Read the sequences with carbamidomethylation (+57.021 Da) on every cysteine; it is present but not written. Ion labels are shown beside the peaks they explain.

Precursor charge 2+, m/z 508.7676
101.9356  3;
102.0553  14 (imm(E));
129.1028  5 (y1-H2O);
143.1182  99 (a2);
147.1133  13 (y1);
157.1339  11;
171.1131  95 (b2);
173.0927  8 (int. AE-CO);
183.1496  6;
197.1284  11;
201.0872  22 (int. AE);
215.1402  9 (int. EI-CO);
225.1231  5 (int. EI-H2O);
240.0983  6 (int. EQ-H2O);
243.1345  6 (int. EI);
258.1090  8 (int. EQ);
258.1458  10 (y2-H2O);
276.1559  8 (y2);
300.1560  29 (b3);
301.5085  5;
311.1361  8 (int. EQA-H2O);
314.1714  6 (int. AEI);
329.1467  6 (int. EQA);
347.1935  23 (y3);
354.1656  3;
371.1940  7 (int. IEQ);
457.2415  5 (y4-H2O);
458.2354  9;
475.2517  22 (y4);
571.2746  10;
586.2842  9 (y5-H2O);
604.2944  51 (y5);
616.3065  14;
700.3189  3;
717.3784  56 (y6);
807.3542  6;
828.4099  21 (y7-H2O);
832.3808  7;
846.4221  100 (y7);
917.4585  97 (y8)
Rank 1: VAEIEQAEK
Confidence: 0.99
Not ruled out: none
PTMs: none; Calculated monoisotopic mass: 1015.5186 Da; Error: +2.0 ppm; Explained intensity: 90%; Bonds covered: 8 of 8; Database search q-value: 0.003; Species: Gallus gallus; Residues whose order the peaks leave open: none

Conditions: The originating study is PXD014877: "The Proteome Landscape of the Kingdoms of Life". Conditions of this sample: organism: Gallus gallus; fraction: high-pH fraction 7. enzyme=trypsin. The measurements used Q Exactive as the mass spectrometer and HCD for fragmentation.